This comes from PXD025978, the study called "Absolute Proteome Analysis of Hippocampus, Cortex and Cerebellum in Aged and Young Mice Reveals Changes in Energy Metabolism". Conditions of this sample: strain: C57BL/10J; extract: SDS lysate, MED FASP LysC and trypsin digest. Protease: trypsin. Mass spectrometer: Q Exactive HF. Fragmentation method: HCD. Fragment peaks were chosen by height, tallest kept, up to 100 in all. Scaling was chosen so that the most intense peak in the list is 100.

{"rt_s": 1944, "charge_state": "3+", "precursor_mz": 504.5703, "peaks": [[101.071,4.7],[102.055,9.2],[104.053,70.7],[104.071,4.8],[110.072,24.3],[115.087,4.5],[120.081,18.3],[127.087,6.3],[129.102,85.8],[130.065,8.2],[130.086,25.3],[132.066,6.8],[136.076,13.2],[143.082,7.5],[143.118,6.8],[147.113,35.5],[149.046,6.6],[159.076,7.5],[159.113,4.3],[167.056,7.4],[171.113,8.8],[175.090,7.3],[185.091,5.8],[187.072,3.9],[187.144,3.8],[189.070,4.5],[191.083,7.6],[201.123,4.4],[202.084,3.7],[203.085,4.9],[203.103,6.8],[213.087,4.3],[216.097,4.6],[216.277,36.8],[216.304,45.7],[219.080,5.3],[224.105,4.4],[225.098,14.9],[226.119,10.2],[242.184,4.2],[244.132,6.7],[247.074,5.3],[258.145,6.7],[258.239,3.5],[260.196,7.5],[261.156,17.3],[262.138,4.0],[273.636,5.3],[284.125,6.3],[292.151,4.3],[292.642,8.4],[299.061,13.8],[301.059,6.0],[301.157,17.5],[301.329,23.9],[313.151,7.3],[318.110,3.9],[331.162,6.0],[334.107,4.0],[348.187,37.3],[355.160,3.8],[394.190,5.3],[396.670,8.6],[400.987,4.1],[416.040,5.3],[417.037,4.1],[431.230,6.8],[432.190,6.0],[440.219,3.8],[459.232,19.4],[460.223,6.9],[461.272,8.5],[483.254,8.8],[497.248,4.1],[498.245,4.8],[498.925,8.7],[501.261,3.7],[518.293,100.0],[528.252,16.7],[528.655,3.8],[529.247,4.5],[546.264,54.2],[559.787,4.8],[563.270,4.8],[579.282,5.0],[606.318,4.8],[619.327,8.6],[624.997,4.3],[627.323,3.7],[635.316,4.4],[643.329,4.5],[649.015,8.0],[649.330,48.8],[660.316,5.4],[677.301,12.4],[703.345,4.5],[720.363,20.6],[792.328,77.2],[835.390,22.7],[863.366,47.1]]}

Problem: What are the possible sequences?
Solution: SRSQSMDAMGLSNK (confident, 99%)

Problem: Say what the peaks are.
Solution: y1 (147.113), y2 (261.156), y3 (348.187), y4 (461.272), y5 (518.293), y6 (649.330), y7 (720.363), y8 (835.390), b4 (459.232), b5 (546.264), b5^2 (273.636), b6 (677.301), b7 (792.328), b7^2 (396.670), b8 (863.366), b8^2 (432.190), y1-18 (129.102), y1-17 (130.086), y2-17 (244.132), y3-17 (331.162), y5-17 (501.261), y7-17 (703.345), b5-18 (528.252), internal-GL-28 (143.118), internal-DA-28 (159.076), internal-GL (171.113), internal-AM-28 (175.090), internal-DA (187.072), internal-MG (189.070), internal-SM-28 (191.083), internal-LS (201.123), internal-SN (202.084), internal-AM (203.085), internal-SQ (216.097), internal-SM (219.080), internal-MD (247.074), internal-GLS (258.145), internal-MDA (318.110), internal-SMD (334.107), immonium Q (101.071), immonium M (104.053)

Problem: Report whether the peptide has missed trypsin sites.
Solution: After R2; 1 in total.

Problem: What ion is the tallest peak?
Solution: m/z 518.293 is labelled y5, which refers to the last 5 residues (GLSNK), charge 1+.

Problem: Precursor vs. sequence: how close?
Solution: The deviation from the calculated m/z of 504.5695 is +1.5 ppm.